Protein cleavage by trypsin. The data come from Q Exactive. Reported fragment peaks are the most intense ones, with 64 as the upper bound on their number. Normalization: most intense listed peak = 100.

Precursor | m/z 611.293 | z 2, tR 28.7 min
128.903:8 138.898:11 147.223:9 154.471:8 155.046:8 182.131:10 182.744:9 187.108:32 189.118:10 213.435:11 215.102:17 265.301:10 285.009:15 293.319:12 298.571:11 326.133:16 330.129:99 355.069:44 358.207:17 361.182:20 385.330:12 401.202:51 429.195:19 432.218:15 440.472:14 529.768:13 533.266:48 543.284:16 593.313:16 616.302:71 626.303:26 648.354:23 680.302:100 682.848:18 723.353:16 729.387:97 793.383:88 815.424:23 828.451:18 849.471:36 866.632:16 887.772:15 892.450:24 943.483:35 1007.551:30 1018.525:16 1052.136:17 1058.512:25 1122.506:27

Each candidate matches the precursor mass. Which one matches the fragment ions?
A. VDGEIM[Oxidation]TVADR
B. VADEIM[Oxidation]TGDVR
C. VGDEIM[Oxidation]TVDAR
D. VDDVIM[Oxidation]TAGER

The answer is VDDVIM[Oxidation]TAGER, option D. Matched b and y ions by option: 3 for A, 1 for B, 2 for C and 10 for D.

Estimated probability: 0.99
Marked peaks: y(3) at 361.182, y(4) at 432.218, y(5) at 533.266, y(6) at 680.302, y(7) at 793.383, y(8) at 892.450, y(10) at 1122.506, b(2) at 215.102, b(3) at 330.129, b(4) at 429.195, y(6)-CH4SO at 616.302, y(7)-CH4SO at 729.387, y(8)-CH4SO at 828.451, y(9)-CH4SO at 943.483, y(10)-CH4SO at 1058.512, a(2) at 187.108, a(4) at 401.202